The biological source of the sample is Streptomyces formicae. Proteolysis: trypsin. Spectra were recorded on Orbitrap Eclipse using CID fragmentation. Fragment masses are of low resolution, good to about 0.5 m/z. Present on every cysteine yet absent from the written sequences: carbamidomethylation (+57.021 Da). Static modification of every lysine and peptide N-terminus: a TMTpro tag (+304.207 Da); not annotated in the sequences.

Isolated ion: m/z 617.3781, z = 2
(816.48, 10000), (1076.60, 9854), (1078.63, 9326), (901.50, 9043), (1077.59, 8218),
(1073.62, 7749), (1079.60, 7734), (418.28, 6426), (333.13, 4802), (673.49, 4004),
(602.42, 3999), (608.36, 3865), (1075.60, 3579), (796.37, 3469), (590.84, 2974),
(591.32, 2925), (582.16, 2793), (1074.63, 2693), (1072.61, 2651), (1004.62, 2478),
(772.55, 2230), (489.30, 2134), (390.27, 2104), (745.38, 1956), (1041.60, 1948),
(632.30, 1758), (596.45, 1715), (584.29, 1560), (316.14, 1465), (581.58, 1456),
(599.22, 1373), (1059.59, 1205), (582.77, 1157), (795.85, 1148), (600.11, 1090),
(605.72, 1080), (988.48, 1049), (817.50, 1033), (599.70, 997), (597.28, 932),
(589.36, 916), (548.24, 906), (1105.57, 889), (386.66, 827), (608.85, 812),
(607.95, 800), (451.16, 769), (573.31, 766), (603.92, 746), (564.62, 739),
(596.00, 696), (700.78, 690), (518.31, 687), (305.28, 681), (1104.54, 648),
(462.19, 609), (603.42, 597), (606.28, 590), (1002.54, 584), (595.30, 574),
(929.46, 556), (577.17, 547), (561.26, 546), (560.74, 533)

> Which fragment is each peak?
{"y3-NH3": 316.14, "y3": 333.13, "a1": 390.27, "b1": 418.28, "y4": 462.19, "b2": 489.30, "y5": 561.26, "b3-H2O": 584.29, "b3": 602.42, "b3 iso1": 603.42, "prec-H2O²⁺": 608.36, "y6": 632.30, "b4": 673.49, "y7": 745.38, "b5": 772.55, "y8": 816.48, "y8 iso1": 817.50, "b6": 901.50, "b7": 988.48, "b8-H2O": 1041.60, "b8": 1059.59}

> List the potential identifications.
IALAVESAR - near certain, 99%

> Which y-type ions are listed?
y3, y4, y5, y6, y7 and y8.